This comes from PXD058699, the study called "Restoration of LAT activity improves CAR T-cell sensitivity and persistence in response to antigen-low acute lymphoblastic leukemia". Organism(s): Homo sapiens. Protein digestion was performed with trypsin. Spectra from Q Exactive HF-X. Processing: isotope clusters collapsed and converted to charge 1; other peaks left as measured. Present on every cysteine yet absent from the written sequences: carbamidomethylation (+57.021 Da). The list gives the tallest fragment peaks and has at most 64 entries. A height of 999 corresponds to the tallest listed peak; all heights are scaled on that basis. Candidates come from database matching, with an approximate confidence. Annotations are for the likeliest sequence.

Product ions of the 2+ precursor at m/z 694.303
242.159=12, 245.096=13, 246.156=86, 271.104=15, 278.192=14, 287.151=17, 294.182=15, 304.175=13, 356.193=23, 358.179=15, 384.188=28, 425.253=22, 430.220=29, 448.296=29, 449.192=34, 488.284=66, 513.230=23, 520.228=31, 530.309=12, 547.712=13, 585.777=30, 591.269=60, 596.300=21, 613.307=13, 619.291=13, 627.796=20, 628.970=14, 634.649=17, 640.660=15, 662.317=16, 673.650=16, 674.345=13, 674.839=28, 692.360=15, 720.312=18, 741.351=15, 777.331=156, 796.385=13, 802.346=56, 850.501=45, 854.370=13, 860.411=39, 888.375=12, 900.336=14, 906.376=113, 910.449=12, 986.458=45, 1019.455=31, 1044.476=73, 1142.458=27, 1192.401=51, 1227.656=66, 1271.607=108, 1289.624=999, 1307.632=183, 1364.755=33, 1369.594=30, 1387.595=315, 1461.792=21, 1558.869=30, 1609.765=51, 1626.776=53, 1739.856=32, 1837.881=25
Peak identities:
1387.595: parent
246.156: y2
1044.476: b9-H3PO4
488.284: y4
802.346: b7-H3PO4
986.458: y9-H3PO4
860.411: y7
430.220: b4-H3PO4
1142.458: b9
287.151: b2-NH3
358.179: y3-NH3
900.336: b7
304.175: b2
Proposed sequence: FRGS[Phospho]QEDLEAR, probability 90%
Mods: phosphorylation on S4 | Molecular formula: C54H87N18O23P | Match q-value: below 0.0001 | From protein: Phosphatidylinositol polyphosphate 5-phosphatase type IV (INPP5E, Q9NRR6) | Position in protein: 96-106 | Organism: Homo sapiens | Measured neutral mass: 1386.591 Da | Stretches of unproven order: F1-R2, G3-S4, Q5-D7, L8-E9, A10-R11